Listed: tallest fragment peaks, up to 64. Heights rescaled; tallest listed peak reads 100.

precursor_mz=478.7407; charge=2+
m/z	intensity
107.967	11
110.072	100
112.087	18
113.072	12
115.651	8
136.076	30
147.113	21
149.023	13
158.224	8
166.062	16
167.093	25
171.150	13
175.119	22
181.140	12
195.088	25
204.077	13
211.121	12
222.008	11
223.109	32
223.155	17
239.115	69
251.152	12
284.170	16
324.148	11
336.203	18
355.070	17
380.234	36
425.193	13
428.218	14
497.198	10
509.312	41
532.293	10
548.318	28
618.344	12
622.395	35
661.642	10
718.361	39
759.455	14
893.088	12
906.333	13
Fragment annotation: y1 at 147.113 | y2 at 284.170 | y4 at 532.293 | y5 at 718.361 | y6^2 at 428.218 | b2 at 239.115 | b3 at 425.193 | a2 at 211.121 | immonium H at 110.072
Interpretation: THWFTHK
Estimated confidence: 95%
Modified residues: none; Molecular formula: C46H61N13O10; Monoisotopic mass: 955.4664 Da; Share of listed intensity explained: 35%; Cleavages seen: 5 of 6; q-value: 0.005; Taxon: Homo sapiens; Observed mass: 955.467 Da; Residues whose order the peaks leave open: F4-T5

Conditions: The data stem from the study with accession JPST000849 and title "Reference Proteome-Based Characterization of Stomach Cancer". Organism: Homo sapiens. Conditions of this sample: strain: SNU-1; material: cells; health: stomach cancer; fraction: fraction 7. Protease for the digest: trypsin. Acquisition details: instrument Q Exactive, fragmentation HCD.